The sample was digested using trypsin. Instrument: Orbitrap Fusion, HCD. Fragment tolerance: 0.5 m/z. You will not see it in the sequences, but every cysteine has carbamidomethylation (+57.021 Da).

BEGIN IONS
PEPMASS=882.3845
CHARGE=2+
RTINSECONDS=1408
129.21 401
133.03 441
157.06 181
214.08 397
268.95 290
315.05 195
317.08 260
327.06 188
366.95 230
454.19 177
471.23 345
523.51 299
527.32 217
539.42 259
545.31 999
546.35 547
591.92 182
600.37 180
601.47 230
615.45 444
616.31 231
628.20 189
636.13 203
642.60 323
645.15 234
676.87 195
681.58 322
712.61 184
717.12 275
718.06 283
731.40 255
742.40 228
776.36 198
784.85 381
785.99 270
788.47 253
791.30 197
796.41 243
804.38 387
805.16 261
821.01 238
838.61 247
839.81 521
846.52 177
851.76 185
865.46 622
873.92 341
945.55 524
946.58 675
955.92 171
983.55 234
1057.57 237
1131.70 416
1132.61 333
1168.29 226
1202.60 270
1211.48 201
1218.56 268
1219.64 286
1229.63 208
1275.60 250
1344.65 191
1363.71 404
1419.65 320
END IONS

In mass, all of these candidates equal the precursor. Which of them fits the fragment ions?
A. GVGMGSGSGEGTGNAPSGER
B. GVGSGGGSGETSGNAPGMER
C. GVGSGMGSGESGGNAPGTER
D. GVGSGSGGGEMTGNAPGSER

It's A: GVGMGSGSGEGTGNAPSGER.

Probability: 0.99
Labelled peaks: 545.31 y5, 945.55 y10, 1131.70 y12 +GE, 1218.56 y13 +S, 1275.60 y14 +G, 1419.65 y16 +GS, 804.38 y18++ +GM, 157.06 b2 +GV, 214.08 b3 +G, 1219.64 b15, 527.32 y5-H2O, 1057.57 y11-NH3, 1344.65 y15-H2O, 327.06 b4-H2O, 471.23 b6-H2O, 615.45 b8-H2O, 1202.60 b15-NH3, 129.21 a2, 1132.61 y12 isotope